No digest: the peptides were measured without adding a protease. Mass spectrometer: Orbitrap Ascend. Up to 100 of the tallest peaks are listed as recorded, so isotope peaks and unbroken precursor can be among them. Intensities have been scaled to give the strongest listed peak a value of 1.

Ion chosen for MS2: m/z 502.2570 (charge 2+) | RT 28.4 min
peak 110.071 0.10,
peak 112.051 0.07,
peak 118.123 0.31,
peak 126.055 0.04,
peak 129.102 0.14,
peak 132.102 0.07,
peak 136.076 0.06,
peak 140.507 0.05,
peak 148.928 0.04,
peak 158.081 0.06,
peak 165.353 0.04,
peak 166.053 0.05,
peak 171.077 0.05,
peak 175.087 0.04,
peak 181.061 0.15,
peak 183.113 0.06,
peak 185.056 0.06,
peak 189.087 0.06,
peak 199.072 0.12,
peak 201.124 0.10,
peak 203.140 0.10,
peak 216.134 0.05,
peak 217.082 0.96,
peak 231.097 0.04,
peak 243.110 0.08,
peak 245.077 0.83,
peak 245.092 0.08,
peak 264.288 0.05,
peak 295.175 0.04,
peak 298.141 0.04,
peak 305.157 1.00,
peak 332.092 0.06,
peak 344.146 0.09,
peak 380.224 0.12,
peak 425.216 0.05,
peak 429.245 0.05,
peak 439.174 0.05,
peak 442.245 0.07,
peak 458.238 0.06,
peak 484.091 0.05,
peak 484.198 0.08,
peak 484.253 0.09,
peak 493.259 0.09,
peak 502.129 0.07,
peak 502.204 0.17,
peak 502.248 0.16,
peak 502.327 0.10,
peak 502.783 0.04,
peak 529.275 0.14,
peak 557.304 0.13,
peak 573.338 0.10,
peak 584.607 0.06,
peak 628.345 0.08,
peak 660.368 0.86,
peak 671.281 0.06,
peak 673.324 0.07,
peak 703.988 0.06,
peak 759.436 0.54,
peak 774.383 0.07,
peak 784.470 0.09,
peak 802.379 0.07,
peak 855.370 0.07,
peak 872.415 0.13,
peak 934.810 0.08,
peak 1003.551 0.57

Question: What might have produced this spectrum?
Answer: DEVSKNQAL
P(correct): 99%
Next best: none found

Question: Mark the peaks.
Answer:
y1: 132.102
y2: 203.140
internal SK: 216.134
a2: 217.082
internal NQ: 243.110
b2: 245.077
b3: 344.146
y7^2+: 380.224
internal VSKN: 429.245
internal KNQA: 442.245
internal SKNQ: 458.238
precursor-H2O^2+: 493.259
y5: 573.338
y6: 660.368
b6: 673.324
y7: 759.436
b8: 872.415

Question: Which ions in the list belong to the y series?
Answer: y1, y2, y5, y6 and y7.

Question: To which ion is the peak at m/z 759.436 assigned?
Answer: m/z 759.436, ion y7, the last 7 residues (VSKNQAL), charge 1+.